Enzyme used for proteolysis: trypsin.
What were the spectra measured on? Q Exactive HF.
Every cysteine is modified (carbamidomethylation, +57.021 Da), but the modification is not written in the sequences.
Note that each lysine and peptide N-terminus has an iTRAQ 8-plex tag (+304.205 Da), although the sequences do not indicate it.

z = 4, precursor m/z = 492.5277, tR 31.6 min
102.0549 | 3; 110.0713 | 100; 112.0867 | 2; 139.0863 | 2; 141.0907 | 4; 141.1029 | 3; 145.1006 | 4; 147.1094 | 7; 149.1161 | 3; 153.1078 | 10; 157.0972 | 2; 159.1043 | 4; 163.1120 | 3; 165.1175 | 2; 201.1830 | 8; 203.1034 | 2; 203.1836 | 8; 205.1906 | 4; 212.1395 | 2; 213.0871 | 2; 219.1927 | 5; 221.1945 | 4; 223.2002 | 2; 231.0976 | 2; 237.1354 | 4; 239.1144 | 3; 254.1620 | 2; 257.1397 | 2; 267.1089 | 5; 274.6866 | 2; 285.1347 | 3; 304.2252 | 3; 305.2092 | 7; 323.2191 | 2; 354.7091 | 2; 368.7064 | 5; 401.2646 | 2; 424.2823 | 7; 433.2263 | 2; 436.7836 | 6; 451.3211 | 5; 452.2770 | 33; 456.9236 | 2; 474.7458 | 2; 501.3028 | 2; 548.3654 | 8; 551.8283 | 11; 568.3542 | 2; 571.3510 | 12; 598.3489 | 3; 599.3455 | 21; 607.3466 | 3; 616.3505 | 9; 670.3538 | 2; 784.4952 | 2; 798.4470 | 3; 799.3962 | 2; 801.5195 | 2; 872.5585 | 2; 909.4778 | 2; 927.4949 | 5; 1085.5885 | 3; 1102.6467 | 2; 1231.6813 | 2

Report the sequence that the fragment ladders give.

The precursor, m/z 492.5277 with charge state 4+, has neutral mass 1966.082 Da.

The y-ion series, read from the C-terminus, with a start of 19.018 (water plus a proton):
y1 451.3211: +432.3033 = K(+304.21)
y2 548.3654: +97.0443 = P
y4 801.5195: +253.1541 = a gap consistent with P + R
y5 872.5585: +71.0390 = A
y7 1102.6467: +230.0882 = a gap consistent with E + T
y8 1231.6813: +129.0346 = E
Between the last y ion and the whole peptide (MH+): 735.41 = residues left unassigned

For the b series, read from the N-terminus and start from a proton (1.007):
b1 452.2770: +451.2697 = F with the terminal +304.21
b2 599.3455: +147.0685 = F

Joining the ladders at b 599.3455 and y 1231.6813: 137.07 = H

These steps get as far as FFHE{230.0882}A{253.1541}PK, leaving the gaps open.

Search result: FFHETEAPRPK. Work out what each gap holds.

230.0882 = TE (calculated 230.090)
253.1541 = PR (calculated 253.154)
Total: 1966.089 Da calculated, 1966.082 Da from the precursor.

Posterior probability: 0.99
Assigned peaks:
imm E: 102.0549
imm H: 110.0713
imm R-17: 112.0867
internal-ET-28: 203.1034
internal-ET-18: 213.0871
internal-ET: 231.0976
internal-HE-28: 239.1144
internal-PR: 254.1620
internal-FH-28: 257.1397
internal-HE: 267.1089
y2^2: 274.6866
internal-FH: 285.1347
whole tag: 305.2092
b3^2: 368.7064
y4^2: 401.2646
a1: 424.2823
b4^2: 433.2263
y5^2: 436.7836
y1: 451.3211
b1: 452.2770
y9^3: 456.9236
b5-18^2: 474.7458
y6^2: 501.3028
y2: 548.3654
y7^2: 551.8283
a2: 571.3510
b2: 599.3455
y8-18^2: 607.3466
y8^2: 616.3505
y4-17: 784.4952
y4: 801.5195
y5: 872.5585
y7: 1102.6467
y8: 1231.6813